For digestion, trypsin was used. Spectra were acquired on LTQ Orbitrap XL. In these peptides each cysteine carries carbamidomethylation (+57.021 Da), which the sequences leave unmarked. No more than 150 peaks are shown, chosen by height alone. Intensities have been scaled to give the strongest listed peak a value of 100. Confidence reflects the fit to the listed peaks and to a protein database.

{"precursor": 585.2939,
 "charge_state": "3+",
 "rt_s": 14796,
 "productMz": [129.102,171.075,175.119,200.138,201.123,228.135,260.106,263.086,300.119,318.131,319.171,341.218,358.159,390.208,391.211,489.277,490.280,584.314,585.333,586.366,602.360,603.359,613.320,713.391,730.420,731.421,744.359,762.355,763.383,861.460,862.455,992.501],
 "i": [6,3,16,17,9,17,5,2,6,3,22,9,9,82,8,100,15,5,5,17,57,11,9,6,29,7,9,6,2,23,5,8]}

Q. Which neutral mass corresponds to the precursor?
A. With 1.00728 as the proton mass, (m/z − 1.00728) × 3 = 1752.860 Da.

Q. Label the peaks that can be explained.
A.
489.277: y5
390.208: y4
602.360: y6
730.420: y7
861.460: y8
319.171: y3
175.119: y1
490.280: y5+i
603.359: y6+i
613.320: b6-H2O
744.359: b7-H2O
341.218: int QLV
201.123: int TV
992.501: y9
391.211: y4+i
731.421: y7+i
300.119: b3-H2O
713.391: y7-NH3
260.106: int MQ
171.075: b2-H2O
318.131: b3
263.086: int MM

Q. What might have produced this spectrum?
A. TSELTVMMMQLVASGR (0.99)

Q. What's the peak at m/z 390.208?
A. Identity of m/z 390.208: y4 - the last 4 residues (ASGR), charge 1+.

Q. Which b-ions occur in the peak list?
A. b3.